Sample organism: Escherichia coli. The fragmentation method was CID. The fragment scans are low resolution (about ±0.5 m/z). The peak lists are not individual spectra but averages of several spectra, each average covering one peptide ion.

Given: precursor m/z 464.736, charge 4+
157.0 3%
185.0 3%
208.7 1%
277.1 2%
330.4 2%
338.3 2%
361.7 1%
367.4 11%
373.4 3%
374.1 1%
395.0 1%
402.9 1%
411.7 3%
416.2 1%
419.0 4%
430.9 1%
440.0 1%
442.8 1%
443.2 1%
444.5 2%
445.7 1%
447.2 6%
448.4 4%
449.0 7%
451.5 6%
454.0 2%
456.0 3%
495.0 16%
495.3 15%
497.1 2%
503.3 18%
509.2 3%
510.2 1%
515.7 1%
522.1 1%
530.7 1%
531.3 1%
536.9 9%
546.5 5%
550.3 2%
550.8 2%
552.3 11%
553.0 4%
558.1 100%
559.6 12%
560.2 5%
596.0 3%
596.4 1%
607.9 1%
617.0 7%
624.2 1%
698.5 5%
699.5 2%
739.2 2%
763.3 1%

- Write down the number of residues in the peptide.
  Length: 15 residues.

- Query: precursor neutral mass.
  1854.915 Da, found by subtracting 1.00728 from the m/z and multiplying the difference by 4.

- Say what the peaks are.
  y7++ = 451.5 | y8++ +S = 495.0 | y9++ +E = 559.6 | y10++ +D = 617.0 | y11++ +Y = 698.5 | y13+++ +M(+15.99)E = 558.1 | b2+ +AL = 185.0 | y9-H2O+++ = 367.4 | y12-H2O+++ or y12-NH3+++ = 503.3 | y13-H2O+++ or y13-NH3+++ = 552.3

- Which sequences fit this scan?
  ALM(+15.99)EYDESLRSELRK (0.99)

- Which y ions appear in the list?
  y7, y8, y9, y10, y11 and y13.

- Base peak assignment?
  The identity of the m/z 558.1 peak is y13+++: the last 13 residues (MEYDESLRSELRK), charge 3+.